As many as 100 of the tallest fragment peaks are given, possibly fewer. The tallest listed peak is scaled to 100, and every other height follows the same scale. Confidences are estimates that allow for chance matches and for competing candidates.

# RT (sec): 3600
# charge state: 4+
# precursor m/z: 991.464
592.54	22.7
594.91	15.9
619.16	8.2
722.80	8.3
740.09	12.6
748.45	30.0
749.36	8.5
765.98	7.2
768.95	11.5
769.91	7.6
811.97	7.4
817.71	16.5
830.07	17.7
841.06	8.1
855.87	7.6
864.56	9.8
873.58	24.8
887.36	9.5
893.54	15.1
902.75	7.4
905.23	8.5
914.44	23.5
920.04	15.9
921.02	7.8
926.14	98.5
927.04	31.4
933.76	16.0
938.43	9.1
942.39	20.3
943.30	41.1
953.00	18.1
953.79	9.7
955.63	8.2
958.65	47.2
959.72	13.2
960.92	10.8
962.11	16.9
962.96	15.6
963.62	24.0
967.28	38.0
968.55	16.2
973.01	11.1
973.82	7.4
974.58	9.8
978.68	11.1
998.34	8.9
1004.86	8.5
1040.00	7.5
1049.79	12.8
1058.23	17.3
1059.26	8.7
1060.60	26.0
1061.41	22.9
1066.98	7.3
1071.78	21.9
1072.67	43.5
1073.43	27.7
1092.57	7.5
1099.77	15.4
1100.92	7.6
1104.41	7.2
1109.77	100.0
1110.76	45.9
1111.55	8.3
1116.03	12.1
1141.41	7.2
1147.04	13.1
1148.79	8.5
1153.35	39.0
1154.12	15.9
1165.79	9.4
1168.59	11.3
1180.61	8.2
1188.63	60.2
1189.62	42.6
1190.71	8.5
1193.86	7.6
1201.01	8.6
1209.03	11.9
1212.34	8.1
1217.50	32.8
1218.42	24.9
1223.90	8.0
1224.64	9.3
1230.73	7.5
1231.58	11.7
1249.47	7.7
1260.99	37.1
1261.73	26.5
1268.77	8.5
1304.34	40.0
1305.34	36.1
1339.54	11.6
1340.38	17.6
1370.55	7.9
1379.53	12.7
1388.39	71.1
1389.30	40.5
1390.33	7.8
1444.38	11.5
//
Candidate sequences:
1. KSSSTQEPSQQPASSGASPLS[Phospho]ASEGPESPGSSRPSVAGLR: low
2. KSSSTQEPSQQPASSGASPLSASEGPES[Phospho]PGSSRPSVAGLR: very low
3. KSSSTQEPSQQPASSGASPLSAS[Phospho]EGPESPGSSRPSVAGLR: very low
4. KSSSTQEPSQQPASSGAS[Phospho]PLSASEGPESPGSSRPSVAGLR: very low
Protein: ENH isoform 1e (Pdlim5, D9J302)
Location: 328-367
Assignments, taking the likeliest candidate: 594.91: b11++ | 748.45: b7 | 749.36: b7 isotope | 765.98: b15++ | 811.97: y25+++ | 830.07: b17++ | 873.58: b18++ | 914.44: b9-H2O | 926.14: y29+++ | 967.28: precursor-H3PO4++++ | 978.68: b20++ | 1004.86: y20++ | 1060.60: b10 | 1072.67: y33+++ | 1104.41: y23-H3PO4++ | 1109.77: y22++ | 1141.41: b23++ | 1153.35: y23++ | 1188.63: b11 or y24++ | 1217.50: y25++ | 1260.99: y26++ | 1304.34: y27++ | 1388.39: y29++

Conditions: The sample derives from Mus musculus. Recorded for this sample: material: heart; extract: phosphopeptide enrichment (Fe-IMAC); method: LTQ Orbitrap Velos, CID ion trap MS/MS. The digest was prepared with trypsin. Precursor fragmentation: CID. Fragment tolerance: 0.5 m/z.